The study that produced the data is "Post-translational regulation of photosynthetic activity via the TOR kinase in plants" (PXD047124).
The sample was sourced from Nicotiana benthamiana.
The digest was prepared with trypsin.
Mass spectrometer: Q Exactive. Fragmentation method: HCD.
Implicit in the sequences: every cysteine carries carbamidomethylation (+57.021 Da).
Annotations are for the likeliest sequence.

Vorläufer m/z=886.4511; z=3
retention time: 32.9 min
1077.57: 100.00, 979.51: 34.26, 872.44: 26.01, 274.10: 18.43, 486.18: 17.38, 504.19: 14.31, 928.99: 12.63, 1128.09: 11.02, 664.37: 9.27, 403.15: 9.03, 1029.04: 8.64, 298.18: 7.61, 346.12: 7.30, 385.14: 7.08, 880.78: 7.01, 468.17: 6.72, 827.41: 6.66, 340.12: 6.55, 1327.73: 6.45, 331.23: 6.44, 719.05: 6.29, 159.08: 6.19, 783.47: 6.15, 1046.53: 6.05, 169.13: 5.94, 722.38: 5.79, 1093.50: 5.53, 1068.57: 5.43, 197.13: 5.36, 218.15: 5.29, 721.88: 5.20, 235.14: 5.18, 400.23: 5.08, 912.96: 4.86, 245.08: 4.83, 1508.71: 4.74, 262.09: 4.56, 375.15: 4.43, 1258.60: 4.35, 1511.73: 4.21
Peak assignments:
y(2)	218.15
y(3)	331.23
y(13)	1327.73
y(13)^2+	664.37
y(14)^2+	721.88
y(17)^2+	872.44
y(18)^2+	928.99
y(19)^2+	979.51
y(20)^2+	1029.04
y(21)^2+	1077.57
y(22)^2+	1128.09
b(2)	159.08
b(3)	274.10
b(4)	403.15
b(5)	504.19
y(21)-18^2+	1068.57
b(4)-18	385.14
b(5)-18	486.18
a(4)	375.15
int(PV-28)	169.13
int(PV)	197.13
int(DE)	245.08
int(TPV)	298.18
int(DET)	346.12
y(14)^2+ isotope	722.38
Candidates, best first: {"TGDETPVTISVDDGIRPNASVSDLAK": "fairly high, 90%"}
Formula: C111H185N31O44; Calculated monoisotopic mass: 2656.3192 Da; Precursor mass error: +4.6 ppm; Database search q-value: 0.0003; Precursor neutral mass: 2656.331 Da